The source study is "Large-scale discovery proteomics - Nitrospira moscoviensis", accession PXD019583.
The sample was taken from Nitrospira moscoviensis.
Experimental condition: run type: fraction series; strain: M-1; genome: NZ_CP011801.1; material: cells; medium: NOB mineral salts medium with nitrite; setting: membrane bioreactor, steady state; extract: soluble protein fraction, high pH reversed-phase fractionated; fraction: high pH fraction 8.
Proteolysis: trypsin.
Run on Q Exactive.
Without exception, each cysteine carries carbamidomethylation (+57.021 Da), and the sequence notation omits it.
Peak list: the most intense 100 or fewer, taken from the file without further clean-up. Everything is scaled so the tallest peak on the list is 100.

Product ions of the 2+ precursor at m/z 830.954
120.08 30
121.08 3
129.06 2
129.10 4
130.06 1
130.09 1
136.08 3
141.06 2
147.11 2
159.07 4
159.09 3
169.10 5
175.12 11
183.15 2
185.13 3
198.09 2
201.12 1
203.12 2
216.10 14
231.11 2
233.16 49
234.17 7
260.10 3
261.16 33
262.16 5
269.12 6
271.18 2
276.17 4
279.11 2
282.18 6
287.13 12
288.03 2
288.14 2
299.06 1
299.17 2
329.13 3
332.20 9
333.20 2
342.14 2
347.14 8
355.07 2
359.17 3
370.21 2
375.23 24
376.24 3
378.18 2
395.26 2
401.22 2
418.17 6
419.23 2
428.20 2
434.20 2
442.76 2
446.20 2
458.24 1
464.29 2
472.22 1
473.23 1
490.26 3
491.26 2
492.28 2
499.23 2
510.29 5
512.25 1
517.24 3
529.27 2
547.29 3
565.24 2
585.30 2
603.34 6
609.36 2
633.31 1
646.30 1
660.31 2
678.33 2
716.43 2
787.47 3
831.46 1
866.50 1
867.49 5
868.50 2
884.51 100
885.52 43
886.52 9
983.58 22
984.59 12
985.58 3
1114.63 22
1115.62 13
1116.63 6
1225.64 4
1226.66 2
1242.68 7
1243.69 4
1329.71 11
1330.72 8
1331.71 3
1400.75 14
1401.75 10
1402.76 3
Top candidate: FIASQMVPAILDVTR
Estimated confidence: very high, 99%
Lower-ranked matches: none
Elemental formula: C75H125N19O21S | Share of listed intensity explained: 90% | Bond coverage: 13 of 14 | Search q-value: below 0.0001 | Order not shown by the fragments: F1-I2
Labelled peaks: F immonium 120.08, F immonium isotope 121.08, int(AS-H2O) 141.06, int(AS) 159.07, int(PA) 169.10, y1+ 175.12, int(IA) 185.13, int(SQ-H2O) 198.09, int(VT) 201.12, int(MV-CO) 203.12, int(SQ) 216.10, int(MV) 231.11, a2+ 233.16, a2+ isotope 234.17, int(QM) 260.10, b2+ 261.16, b2+ isotope 262.16, int(ASQ-H2O) 269.12, y2+ 276.17, int(PAI) 282.18, int(ASQ) 287.13, int(ASQ) isotope 288.14, int(SQM-H2O) 329.13, b3+ 332.20, b3+ isotope 333.20, int(SQM) 347.14, int(QMV) 359.17, y3+ 375.23, y3+ isotope 376.24, int(PAIL) 395.26, b4-H2O+ 401.22, int(ASQM) 418.17, b4+ 419.23, y8++ 442.76, int(SQMV) 446.20, y4-NH3+ 473.23, y4+ 490.26, y4+ isotope 491.26, int(PAILD) 510.29, b5-H2O+ 529.27, b5+ 547.29, y5+ 603.34, int(PAILDV) 609.36, b6-H2O+ 660.31, b6+ 678.33, y6+ 716.43, y7+ 787.47, y8-NH3+ 867.49, y8-NH3+ isotope 868.50, y8+ 884.51, y8+ isotope 885.52, y8+ 2nd isotope 886.52, y9+ 983.58, y9+ isotope 984.59, y9+ 2nd isotope 985.58, y10+ 1114.63, y10+ isotope 1115.62, y10+ 2nd isotope 1116.63, y11+ 1242.68, y11+ isotope 1243.69, y12+ 1329.71, y12+ isotope 1330.72, y13+ 1400.75, y13+ isotope 1401.75, y13+ 2nd isotope 1402.76